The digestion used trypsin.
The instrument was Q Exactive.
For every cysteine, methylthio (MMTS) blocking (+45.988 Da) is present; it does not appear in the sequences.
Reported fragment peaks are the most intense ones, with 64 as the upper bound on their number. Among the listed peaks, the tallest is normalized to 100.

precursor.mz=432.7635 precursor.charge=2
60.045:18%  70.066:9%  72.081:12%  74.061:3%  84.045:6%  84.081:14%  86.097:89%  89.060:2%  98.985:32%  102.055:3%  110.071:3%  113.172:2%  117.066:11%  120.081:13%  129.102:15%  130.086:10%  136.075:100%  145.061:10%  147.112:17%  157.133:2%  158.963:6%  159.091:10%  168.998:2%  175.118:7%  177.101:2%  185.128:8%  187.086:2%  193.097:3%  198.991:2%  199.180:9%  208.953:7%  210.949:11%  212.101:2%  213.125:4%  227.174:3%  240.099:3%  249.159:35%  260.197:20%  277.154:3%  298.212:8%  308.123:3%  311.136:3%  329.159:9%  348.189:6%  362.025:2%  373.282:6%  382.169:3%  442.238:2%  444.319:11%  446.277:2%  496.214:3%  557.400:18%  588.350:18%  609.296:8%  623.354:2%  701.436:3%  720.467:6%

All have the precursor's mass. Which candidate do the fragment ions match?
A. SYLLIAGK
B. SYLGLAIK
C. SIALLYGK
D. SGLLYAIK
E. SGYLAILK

Answer: E
Matched b and y ions stand at 1 for A, 3 for B, 1 for C, 4 for D and 8 for E.

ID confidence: confident, 99%
Identified fragments:
* 136.08 = imm. Y
* 86.10 = imm. L/I
* 249.16 = internal YL-CO
* 260.20 = y2
* 60.05 = a1
* 557.40 = y5
* 147.11 = y1
* 129.10 = y1-H2O
* 84.08 = imm. K-NH3
* 444.32 = y4
* 117.07 = a2
* 130.09 = y1-NH3
* 145.06 = b2
* 199.18 = internal IL-CO
* 185.13 = internal LA
* 298.21 = internal LAI
* 348.19 = internal YLA
* 720.47 = y6
* 373.28 = y3
* 308.12 = b3
* 277.15 = internal YL
* 227.17 = internal IL
* 157.13 = internal LA-CO